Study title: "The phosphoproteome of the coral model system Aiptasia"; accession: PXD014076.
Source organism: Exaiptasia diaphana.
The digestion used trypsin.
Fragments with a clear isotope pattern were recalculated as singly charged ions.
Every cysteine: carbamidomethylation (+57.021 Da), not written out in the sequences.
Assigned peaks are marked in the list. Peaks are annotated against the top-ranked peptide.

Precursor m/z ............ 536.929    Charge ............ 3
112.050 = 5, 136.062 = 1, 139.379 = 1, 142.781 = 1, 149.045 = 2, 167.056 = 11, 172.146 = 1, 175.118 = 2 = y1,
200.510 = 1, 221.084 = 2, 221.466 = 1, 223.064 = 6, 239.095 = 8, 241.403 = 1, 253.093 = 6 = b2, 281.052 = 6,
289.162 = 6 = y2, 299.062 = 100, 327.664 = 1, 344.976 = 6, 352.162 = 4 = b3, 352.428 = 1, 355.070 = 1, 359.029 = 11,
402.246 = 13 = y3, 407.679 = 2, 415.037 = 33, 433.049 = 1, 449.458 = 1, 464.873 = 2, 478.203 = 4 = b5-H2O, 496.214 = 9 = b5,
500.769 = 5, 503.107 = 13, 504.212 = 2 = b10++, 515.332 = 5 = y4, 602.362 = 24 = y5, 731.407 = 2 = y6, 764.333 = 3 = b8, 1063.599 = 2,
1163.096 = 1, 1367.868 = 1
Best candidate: DHVGSPGNNESLINR
Match probability: 99%
PTMs: none; Calculated mass: 1607.7652 Da; Matched intensity: 26%; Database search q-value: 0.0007; Protein: Uncharacterized protein (A0A913XQD6); Residues: 288-302; Precursor neutral mass: 1607.765 Da; Order not fixed by the main ion series: D1-H2, G4-S5, P6-N8